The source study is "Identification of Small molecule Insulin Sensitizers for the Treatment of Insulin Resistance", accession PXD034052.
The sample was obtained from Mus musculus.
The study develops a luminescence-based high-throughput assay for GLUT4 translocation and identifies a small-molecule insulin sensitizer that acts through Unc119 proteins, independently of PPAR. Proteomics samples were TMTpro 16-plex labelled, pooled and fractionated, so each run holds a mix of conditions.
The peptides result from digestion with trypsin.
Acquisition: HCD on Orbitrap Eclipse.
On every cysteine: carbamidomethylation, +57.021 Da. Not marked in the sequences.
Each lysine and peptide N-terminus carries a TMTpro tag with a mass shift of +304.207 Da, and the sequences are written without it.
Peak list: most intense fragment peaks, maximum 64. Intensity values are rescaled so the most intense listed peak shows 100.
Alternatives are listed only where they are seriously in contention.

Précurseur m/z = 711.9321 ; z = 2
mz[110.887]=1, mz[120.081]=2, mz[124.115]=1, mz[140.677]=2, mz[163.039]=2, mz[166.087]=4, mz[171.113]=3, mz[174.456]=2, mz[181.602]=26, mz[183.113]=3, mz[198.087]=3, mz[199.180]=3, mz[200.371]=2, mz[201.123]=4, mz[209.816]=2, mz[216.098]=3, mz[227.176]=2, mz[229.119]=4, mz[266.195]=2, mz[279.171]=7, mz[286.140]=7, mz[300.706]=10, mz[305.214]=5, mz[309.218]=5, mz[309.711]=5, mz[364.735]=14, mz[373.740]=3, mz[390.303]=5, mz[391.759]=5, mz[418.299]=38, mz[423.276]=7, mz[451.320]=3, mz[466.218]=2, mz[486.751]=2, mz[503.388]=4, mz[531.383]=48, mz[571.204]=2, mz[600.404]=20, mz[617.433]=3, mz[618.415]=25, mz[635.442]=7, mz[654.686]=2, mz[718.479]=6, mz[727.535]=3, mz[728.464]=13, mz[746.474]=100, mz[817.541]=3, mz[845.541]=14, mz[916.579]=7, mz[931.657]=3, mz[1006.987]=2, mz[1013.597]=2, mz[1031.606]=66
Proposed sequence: LLSQVADILF 0.99
Modifications: only the fixed ones
Formula: C61[13C]7H112N12[15N]2O18
Bonds covered: 9 of 9
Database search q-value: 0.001
Source protein: Uridine 5'-monophosphate synthase (Umps, P13439)
Specificity: one end was not made by the enzyme
Order not fixed by the main ion series: none
Fragment ions: 120.081 (immonium F); 166.087 (y1); 171.113 (int. VA); 183.113 (int. LS-H2O); 198.087 (int. SQ-H2O); 199.180 (int. IL-CO); 201.123 (int. LS); 216.098 (int. SQ); 227.176 (int. IL); 229.119 (int. DI); 279.171 (y2); 286.140 (int. VAD); 305.214 (cleaved tag); 390.303 (a1); 418.299 (b1); 503.388 (a2); 531.383 (b2); 600.404 (b3-H2O); 618.415 (b3); 718.479 (a4); 728.464 (b4-H2O); 746.474 (b4); 845.541 (b5); 916.579 (b6); 1013.597 (b7-H2O); 1031.606 (b7)